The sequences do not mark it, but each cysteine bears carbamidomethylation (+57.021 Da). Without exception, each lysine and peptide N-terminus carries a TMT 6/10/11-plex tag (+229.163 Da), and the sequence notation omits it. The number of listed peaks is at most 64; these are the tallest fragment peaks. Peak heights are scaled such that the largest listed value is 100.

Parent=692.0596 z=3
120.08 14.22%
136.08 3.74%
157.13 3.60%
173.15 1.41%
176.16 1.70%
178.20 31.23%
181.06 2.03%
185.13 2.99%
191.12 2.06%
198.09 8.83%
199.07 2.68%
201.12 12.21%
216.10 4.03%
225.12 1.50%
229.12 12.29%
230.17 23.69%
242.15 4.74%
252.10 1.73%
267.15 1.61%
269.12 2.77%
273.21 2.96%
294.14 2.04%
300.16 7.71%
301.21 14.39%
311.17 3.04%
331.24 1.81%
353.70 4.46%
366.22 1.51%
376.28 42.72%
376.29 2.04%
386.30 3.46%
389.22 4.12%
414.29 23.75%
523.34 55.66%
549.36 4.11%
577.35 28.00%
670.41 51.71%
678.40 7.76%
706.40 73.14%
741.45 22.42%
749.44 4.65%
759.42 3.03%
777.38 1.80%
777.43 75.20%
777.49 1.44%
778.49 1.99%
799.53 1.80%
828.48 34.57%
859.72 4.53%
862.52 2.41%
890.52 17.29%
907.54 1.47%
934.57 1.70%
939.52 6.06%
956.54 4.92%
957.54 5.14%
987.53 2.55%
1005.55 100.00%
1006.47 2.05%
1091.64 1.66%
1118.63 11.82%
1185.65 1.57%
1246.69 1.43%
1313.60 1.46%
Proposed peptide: ALYEALDLQSAFFK
Confidence: 0.99
Next best: -
Formula: C93[13C]8H154N18[15N]2O26; Precursor mass error: +0.8 ppm; Intensity explained: 89%; Bond coverage: 13 of 13; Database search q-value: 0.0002; Organism: Mus musculus
Fragment annotation: 120.08 -> imm(F); 136.08 -> imm(Y); 157.13 -> internal-AL-CO; 185.13 -> internal-AL; 198.09 -> internal-QS-H2O; 201.12 -> internal-LD-CO; 216.10 -> internal-QS; 229.12 -> internal-LD; 230.17 -> tag ion; 242.15 -> internal-LQ; 273.21 -> a1; 300.16 -> internal-ALD; 301.21 -> b1; 376.28 -> y1; 386.30 -> a2; 414.29 -> b2; 523.34 -> y2; 549.36 -> a3; 577.35 -> b3; 670.41 -> y3; 678.40 -> a4; 706.40 -> b4; 741.45 -> y4; 749.44 -> a5; 759.42 -> b5-H2O; 777.43 -> b5; 828.48 -> y5; 862.52 -> a6; 890.52 -> b6; 939.52 -> y6-NH3; 956.54 -> y6; 957.54 -> y6 isotope; 987.53 -> b7-H2O; 1005.55 -> b7; 1118.63 -> b8; 1246.69 -> b9

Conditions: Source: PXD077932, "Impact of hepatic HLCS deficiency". Species of origin: Mus musculus. Proteins were digested with trypsin. MS instrument: Orbitrap Fusion Lumos | fragmentation: HCD.